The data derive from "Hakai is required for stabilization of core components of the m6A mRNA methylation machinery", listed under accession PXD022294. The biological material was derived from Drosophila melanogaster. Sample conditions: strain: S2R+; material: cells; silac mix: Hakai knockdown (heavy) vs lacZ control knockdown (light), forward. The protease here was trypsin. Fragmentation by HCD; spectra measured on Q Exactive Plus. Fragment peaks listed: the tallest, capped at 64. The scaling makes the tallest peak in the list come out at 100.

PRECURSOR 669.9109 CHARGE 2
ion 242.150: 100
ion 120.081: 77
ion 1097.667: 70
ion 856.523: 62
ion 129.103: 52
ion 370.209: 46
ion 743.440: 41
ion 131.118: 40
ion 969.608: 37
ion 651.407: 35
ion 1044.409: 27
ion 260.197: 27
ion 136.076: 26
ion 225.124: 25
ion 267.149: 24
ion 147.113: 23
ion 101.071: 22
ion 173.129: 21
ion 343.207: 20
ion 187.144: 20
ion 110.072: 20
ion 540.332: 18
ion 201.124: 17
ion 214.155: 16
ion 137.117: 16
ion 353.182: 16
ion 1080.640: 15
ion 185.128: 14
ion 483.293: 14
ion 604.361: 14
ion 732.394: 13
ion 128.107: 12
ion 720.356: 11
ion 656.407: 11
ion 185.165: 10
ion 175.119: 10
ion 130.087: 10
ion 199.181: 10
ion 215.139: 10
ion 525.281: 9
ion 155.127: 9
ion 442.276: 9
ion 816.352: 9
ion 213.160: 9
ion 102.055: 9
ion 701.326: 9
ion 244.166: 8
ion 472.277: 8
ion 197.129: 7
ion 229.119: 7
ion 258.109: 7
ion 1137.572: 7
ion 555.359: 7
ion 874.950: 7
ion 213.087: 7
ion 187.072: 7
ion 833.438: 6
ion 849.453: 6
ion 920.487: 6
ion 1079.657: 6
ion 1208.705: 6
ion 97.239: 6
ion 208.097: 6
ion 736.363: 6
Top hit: LQQILSTLVTSK[Label:13C(6)15N(2)] 99%
PTMs: a heavy SILAC label on K12
Precursor error: +4.7 ppm
Matched intensity: 54%
Cleavages seen: 10 of 11
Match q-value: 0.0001
Organism: Drosophila melanogaster
Residues the ladder does not order: L1-Q2
Marked peaks:
imm. Q: 101.071
y1-H2O: 137.117
y1: 155.127
internal LS-CO: 173.129
internal LV-CO: 185.165
internal TL-CO: 187.144
internal TL-H2O: 197.129
internal LS: 201.124
internal LV: 213.160
a2: 214.155
internal TL: 215.139
b2-NH3: 225.124
b2: 242.150
y3: 343.207
b3-NH3: 353.182
b3: 370.209
y4: 442.276
b4: 483.293
y10-H2O^2: 540.332
y5: 555.359
y11-H2O^2: 604.361
y6: 656.407
y7: 743.440
y8: 856.523
y9: 969.608
b10-NH3: 1080.640
b10: 1097.667
y11-NH3: 1208.705